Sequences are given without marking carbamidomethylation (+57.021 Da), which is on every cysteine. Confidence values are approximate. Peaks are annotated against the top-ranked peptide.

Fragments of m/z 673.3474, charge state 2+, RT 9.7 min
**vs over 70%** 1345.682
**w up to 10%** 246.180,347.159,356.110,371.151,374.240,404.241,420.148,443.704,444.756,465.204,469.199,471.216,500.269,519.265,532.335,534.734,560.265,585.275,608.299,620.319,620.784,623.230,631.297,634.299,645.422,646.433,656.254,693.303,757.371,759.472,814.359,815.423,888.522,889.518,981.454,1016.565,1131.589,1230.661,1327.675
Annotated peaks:
- y2, 246.180
- y4, 404.241
- y5, 532.335
- y6, 645.422
- y7, 759.472
- y8, 888.522
- y8++, 444.756
- y9, 1016.565
- y10, 1131.589
- y11, 1230.661
- b7, 814.359
- y9-NH3++, 500.269
- b9-H2O, 981.454
- p, 1345.682
- y8 isotope, 889.518
Call: DVDQENLKGTVK
Chance of being right: 0.99
Elemental formula: C56H96N16O22 | Cleavages seen: 9 of 11 | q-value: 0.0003 | Measured neutral mass: 1344.680 Da | Order not shown by the fragments: G9-T10, V11-K12

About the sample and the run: Proteolysis was carried out with trypsin.